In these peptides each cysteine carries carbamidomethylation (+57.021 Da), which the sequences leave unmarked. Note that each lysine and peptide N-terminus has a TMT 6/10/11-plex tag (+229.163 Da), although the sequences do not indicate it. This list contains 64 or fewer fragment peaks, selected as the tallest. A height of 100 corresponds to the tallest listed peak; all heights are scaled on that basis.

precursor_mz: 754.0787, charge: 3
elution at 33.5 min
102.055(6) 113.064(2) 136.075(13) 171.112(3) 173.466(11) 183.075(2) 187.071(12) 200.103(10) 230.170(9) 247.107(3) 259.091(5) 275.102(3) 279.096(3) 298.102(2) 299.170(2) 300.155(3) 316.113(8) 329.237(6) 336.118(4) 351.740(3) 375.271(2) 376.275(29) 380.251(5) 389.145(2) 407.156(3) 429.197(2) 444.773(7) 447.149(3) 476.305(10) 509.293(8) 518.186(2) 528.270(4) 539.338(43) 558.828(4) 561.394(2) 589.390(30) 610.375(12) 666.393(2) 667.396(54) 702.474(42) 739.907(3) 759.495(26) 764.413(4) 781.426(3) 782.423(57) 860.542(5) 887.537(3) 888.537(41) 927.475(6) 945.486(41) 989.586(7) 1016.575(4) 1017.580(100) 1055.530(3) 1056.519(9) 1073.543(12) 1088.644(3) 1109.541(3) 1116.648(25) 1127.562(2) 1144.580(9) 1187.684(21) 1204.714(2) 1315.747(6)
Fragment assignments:
y(1) 376.275
y(2) 539.338
y(3) 610.375
y(4) 667.396
y(5) 782.423
y(6) 945.486
y(7) 1073.543
y(8) 1144.580
b(1) 329.237
b(2) 476.305
b(3) 589.390
b(4) 702.474
b(5) 759.495
b(6) 888.537
b(7) 1017.580
b(8) 1116.648
b(9) 1187.684
b(10) 1315.747
y(7)-NH3 1056.519
y(8)-NH3 1127.562
a(3) 561.394
a(6) 860.542
a(7) 989.586
int LG 171.112
int GE 187.071
int AQ 200.103
int EE 259.091
int YN(deam) 279.096
int GEE-H2O 298.102
int VAQ 299.170
int LGE 300.155
int GEE 316.113
int YN(deam)G 336.118
int QYN(deam) 407.156
int LGEE 429.197
imm(E) 102.055
imm(Y) 136.075
cleaved tag 230.170
Ranking:
#1 VFILGEEVAQYN(deam)GAYK	almost certain
Elemental formula: C100[13C]8H164N20[15N]2O30
Calculated monoisotopic mass: 2259.2193 Da
Mass error: -2.2 ppm
Cleavages seen: 15 of 15
From protein: Pyruvate dehydrogenase E1 component subunit beta, mitochondrial (CTHT_0006350, G0RYE0)
Position in protein: 76-91
Organism: Chaetomium thermophilum
Order not shown by the fragments: none

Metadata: The origin of the sample is Thermochaetoides thermophila. The sample: strain: CGMCC 3.17990; material: mycelium; medium: CCM medium; time: 3 days growth; temperature: 30, 50 and 55 °C mixed in one TMT set; fraction: 1. Proteolysis was carried out with trypsin. Instrument: Q Exactive Plus; fragmentation: HCD.